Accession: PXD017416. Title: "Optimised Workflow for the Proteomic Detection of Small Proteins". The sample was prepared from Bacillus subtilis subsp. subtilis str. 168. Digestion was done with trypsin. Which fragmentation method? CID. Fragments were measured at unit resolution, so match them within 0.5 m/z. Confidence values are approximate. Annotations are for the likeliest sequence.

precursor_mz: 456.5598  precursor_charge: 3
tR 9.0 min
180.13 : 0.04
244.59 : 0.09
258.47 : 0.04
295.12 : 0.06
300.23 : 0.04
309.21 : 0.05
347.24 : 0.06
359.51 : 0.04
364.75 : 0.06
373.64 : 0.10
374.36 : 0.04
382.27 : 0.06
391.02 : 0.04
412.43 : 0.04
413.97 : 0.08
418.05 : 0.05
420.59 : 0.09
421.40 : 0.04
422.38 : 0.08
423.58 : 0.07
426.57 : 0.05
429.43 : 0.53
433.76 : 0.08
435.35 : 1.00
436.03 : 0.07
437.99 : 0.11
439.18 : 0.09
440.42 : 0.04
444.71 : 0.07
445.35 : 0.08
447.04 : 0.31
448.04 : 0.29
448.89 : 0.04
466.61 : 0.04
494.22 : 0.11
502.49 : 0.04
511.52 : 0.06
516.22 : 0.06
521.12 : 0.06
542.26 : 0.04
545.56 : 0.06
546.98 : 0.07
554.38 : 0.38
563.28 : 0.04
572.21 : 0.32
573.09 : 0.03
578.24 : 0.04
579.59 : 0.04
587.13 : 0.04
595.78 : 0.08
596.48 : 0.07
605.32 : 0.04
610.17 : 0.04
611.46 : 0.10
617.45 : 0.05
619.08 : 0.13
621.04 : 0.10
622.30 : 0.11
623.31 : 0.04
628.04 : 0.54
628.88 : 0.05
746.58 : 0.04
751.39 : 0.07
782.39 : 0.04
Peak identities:
347.24 → y3
494.22 → y4
622.30 → y5
751.39 → y6
554.38 → y9++
628.04 → y10++
516.22 → b4
617.45 → b5
373.64 → b6++
437.99 → b7++
611.46 → b10++
619.08 → y10-H2O++
623.31 → y5 iso1
Proposed peptide: LM[Oxidation]RVTEQM[Oxidation]AEK
Certainty: 99%
PTMs: oxidation on M2 and oxidation on M8
Elemental formula: C55H98N16O20S2
Calculated monoisotopic mass: 1366.6585 Da
Precursor error: -0.7 ppm
Share of listed intensity explained: 27%
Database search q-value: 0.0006
Source protein: Nucleoside diphosphate kinase (ndk, P31103)
Residues: 38-48
Measured neutral mass: 1366.658 Da
Order not fixed by the main ion series: R3-V4, A9-E10